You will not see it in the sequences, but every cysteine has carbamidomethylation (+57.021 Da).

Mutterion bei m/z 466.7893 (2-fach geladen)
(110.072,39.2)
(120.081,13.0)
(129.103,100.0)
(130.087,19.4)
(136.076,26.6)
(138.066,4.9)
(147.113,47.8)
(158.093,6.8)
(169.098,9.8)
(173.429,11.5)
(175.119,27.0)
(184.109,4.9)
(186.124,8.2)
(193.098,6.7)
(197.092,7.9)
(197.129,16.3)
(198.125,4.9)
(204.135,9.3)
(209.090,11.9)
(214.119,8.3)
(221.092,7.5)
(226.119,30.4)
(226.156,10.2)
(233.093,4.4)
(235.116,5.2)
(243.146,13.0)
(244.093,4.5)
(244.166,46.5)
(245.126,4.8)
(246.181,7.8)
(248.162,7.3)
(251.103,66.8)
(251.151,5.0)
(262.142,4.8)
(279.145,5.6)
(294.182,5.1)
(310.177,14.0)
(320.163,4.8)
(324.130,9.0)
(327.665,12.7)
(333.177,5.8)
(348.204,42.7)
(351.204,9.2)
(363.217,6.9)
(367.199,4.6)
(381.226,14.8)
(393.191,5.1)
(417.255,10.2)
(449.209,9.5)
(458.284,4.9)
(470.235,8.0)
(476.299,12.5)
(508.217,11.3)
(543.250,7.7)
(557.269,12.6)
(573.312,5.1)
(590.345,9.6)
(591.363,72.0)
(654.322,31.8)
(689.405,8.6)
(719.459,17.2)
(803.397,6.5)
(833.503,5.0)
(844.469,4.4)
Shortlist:
1) VNKPLHPK - almost certain
Modifications: none; Monoisotopic mass: 931.5603 Da; Error: +4.0 ppm; Explained intensity: 49%; Cleavages seen: 6 of 7; Neutral mass: 931.564 Da; Stretches of unproven order: P4-L5
Marked peaks:
* 110.072 = imm(H)
* 129.103 = y1-H2O
* 130.087 = y1-NH3
* 147.113 = y1
* 186.124 = a2
* 197.092 = b2-NH3
* 214.119 = b2
* 226.156 = y2-H2O
* 244.166 = y2
* 348.204 = int. PLH
* 363.217 = y3-H2O
* 381.226 = y3
* 417.255 = y7++
* 476.299 = y4-H2O
* 591.363 = y5
* 689.405 = b6
* 719.459 = y6
* 833.503 = y7

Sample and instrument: Source organism: Arabidopsis thaliana. Recorded for this sample: strain: T87 cell line; material: cultured cells; genotype: stably expressing 3xFLAG-10xHis-NRPE1 and GFP; extract: anti-FLAG affinity purified Pol V complex; medium: JPL3 medium. Proteins were cut into peptides with trypsin. The fragmentation method was HCD, and the measurements were made on Q Exactive.